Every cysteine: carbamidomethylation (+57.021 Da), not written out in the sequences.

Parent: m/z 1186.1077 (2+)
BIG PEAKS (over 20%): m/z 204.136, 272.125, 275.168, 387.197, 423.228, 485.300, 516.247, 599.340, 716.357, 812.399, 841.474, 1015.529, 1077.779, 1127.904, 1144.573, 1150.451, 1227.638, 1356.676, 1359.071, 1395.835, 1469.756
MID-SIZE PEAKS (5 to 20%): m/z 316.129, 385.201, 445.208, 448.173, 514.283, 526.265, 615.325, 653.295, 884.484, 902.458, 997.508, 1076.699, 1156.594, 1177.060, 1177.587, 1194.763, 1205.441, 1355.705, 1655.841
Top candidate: none found
Measured neutral mass: 2370.201 Da

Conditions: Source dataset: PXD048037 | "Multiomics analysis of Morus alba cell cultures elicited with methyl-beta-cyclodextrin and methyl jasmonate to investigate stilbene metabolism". The sample derives from Morus alba. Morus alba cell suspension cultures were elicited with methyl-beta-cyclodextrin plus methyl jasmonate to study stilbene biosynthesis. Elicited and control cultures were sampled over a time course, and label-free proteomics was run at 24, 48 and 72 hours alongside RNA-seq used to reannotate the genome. enzyme=trypsin. Fragmentation by CID; spectra measured on 6550 iFunnel Q-TOF LC/MS.